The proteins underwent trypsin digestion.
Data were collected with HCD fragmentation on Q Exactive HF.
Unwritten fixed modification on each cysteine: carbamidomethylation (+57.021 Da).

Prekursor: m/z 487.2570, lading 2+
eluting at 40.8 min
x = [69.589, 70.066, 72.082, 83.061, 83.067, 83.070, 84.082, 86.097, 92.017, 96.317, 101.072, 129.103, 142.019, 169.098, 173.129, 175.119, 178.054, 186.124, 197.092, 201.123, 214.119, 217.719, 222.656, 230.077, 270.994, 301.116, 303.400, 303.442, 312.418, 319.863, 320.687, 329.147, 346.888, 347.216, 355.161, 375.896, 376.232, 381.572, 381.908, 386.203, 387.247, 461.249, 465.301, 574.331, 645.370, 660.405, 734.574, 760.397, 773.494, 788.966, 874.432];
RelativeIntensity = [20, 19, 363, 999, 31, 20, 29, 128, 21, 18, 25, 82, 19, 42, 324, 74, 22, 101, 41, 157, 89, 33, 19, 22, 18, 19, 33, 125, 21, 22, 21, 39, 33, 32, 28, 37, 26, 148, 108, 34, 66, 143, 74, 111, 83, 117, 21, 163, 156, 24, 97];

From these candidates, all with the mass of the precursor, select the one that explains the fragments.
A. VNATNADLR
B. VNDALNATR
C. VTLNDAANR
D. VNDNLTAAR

The peptide is VNDALNATR (B).

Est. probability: 99%
Peak annotations: 175.119 = y1 | 461.249 = y4 | 574.331 = y5 | 645.370 = y6 | 760.397 = y7 | 874.432 = y8 | 214.119 = b2 | 329.147 = b3 | 197.092 = b2-NH3 | 186.124 = a2 | 301.116 = int. NDA | 72.082 = Imm-V | 86.097 = Imm-L/I